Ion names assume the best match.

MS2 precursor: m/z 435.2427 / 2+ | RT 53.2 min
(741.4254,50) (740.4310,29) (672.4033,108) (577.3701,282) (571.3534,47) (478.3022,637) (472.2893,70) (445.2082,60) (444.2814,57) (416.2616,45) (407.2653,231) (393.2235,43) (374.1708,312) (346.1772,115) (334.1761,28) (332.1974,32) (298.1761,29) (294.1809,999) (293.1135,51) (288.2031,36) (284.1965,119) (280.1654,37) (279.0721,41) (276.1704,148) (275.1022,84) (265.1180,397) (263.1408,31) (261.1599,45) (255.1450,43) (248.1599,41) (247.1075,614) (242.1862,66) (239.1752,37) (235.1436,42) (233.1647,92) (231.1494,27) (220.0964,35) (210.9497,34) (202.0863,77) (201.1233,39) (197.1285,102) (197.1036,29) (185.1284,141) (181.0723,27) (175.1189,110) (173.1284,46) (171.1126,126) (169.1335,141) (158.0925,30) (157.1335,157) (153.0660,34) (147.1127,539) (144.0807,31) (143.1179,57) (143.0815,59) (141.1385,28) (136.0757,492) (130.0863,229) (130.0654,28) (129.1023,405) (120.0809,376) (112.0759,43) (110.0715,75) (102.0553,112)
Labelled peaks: 147.1127 y1 +K, 294.1809 y2 +F, 407.2653 y3 +I, 478.3022 y4 +A, 577.3701 y5 +V, 740.4310 y6 +Y, 293.1135 b2 +EY, 129.1023 y1-18, 130.0863 y1-17, 276.1704 y2-18, 275.1022 b2-18, 374.1708 b3-18, 445.2082 b4-18, 102.0553 a1, 265.1180 a2, 143.1179 int(VA-28), 157.1335 int(AI-28), 171.1126 int(VA), 185.1284 int(AI), 233.1647 int(IF-28), 235.1436 int(YV-28), 261.1599 int(IF), 263.1408 int(YV), 284.1965 int(VAI), 332.1974 int(AIF), 334.1761 int(YVA), 120.0809 Imm-F, 136.0757 Imm-Y
Leading candidate: EYVAIFK - firm
Molecular formula: C43H64N8O11
Calculated monoisotopic mass: 868.4695 Da
Precursor mass error: +1.6 ppm
Backbone bonds with an ion: 6 of 6
Residues whose order the peaks leave open: none

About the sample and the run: Sample source (organism): Drosophila melanogaster. The digest was prepared with trypsin. The peptide ions were fragmented by HCD; the mass spectrometer was Q Exactive.